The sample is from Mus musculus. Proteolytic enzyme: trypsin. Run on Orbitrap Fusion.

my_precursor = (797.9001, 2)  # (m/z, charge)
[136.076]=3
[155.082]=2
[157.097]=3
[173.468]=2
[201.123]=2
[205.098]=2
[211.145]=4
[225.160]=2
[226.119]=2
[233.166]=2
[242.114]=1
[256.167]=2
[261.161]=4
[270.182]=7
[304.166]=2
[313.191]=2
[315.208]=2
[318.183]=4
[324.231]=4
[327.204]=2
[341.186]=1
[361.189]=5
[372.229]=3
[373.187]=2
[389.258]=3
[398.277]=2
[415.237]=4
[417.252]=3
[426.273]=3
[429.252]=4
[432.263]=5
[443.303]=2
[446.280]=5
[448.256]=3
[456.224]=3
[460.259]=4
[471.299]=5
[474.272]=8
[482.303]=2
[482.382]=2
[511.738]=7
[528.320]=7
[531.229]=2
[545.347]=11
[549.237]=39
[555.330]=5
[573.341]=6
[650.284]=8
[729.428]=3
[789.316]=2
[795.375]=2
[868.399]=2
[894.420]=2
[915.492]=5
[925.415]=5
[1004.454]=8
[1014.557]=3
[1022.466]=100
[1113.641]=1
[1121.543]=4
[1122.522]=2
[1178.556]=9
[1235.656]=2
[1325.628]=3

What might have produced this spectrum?
GVLFGVPGAFTPGC[+58.0055]SK
Confidence in the match: 99%

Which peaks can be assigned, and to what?
155.082 = int. PG, 157.097 = b2, 205.098 = int. FG, 226.119 = int. PGA, 233.166 = int. LF-CO, 261.161 = int. LF, 270.182 = b3, 304.166 = int. FGV, 318.183 = int. LFG, 373.187 = int. PGAF, 389.258 = a4, 417.252 = b4, 446.280 = a5, 474.272 = b5, 511.738 = y10++, 531.229 = y5-H2O, 545.347 = a6, 549.237 = y5, 555.330 = b6-H2O, 573.341 = b6, 650.284 = y6, 868.399 = y8, 925.415 = y9, 1004.454 = y10-H2O, 1022.466 = y10, 1121.543 = y11, 1178.556 = y12, 1325.628 = y13

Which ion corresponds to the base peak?
Peak m/z 1022.466 -> y10: the last 10 residues (PGAFTPGCSK), charge 1+.